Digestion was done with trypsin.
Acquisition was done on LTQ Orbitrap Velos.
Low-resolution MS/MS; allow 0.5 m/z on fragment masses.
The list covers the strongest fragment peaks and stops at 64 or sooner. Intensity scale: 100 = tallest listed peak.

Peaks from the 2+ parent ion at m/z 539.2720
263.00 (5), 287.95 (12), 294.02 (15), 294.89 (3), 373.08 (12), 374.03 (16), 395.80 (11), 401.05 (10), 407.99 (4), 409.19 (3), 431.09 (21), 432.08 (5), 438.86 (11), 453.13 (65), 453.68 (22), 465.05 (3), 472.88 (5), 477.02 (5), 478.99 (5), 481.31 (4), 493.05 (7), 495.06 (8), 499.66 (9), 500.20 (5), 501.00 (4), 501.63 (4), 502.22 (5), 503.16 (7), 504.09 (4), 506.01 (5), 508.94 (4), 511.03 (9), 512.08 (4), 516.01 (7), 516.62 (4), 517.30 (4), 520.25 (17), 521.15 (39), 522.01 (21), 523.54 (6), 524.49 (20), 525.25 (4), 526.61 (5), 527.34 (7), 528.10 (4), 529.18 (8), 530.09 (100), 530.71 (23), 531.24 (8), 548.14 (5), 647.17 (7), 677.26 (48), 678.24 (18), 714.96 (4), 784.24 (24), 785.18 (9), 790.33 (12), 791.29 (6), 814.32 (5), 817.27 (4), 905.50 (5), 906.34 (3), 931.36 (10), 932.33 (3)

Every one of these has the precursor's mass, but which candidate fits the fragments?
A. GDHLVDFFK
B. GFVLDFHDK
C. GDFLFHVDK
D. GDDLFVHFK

It is D, GDDLFVHFK.

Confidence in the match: near certain
Fragment matches: y2 at 294.02, y3 at 431.09, y5 at 677.26, y6 at 790.33, y6^2 at 395.80, y7^2 at 453.13, b3 at 287.95, b4 at 401.05, b5 at 548.14, b6 at 647.17, b7 at 784.24, b8 at 931.36, a4 at 373.08, y3 iso1 at 432.08, y5 iso1 at 678.24, b7 iso1 at 785.18, y6 iso1 at 791.29, b8 iso1 at 932.33